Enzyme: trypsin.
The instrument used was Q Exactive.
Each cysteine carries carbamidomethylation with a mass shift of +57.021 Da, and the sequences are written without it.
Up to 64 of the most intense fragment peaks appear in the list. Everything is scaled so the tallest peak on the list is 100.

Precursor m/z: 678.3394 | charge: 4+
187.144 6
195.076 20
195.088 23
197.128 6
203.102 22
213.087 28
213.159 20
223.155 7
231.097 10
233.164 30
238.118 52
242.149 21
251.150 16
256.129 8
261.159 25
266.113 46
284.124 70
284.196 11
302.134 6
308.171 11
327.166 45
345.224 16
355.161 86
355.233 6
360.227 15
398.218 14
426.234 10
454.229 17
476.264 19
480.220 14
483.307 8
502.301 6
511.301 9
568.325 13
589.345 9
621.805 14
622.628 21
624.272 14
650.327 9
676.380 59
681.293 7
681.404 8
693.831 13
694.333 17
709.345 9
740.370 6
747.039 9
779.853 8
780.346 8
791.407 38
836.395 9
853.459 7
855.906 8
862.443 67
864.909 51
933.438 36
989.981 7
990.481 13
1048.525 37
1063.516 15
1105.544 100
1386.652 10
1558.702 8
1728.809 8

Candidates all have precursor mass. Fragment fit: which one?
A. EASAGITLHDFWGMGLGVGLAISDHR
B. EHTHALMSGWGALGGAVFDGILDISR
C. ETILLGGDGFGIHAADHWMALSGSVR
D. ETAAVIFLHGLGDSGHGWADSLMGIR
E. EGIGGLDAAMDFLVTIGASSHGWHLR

ETAAVIFLHGLGDSGHGWADSLMGIR, choice D.

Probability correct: 99%
Fragment annotation:
y10: 1105.544
b4-H2O: 355.161
b3-H2O: 284.124
y8: 862.443
y6: 676.380
y17++: 864.909
y7: 791.407
y9: 1048.525
y18++: 933.438
internal IF-CO: 233.164
b2-H2O: 213.087
internal IF: 261.159
internal HG: 195.088
a2: 203.102
internal AAV: 242.149
y18+++: 622.628
internal VI: 213.159
y4: 476.264
b5-H2O: 454.229
y13++ iso1: 694.333
y3: 345.224
internal LH: 251.150
internal VIF: 360.227
y20++: 1063.516
y11++: 621.805
internal FLH: 398.218
y13++: 693.831
y19++ iso1: 990.481
internal AVI: 284.196
internal LHG: 308.171
b2: 231.097
y13: 1386.652
y21+++: 747.039
y5: 589.345
internal IFLH: 511.301
y16++: 836.395
y20+++: 709.345
y17-H2O++: 855.906
y15: 1558.702
y17: 1728.809
y15++: 779.853
internal LH-CO: 223.155
y19++: 989.981
internal AAVI: 355.233
b3: 302.134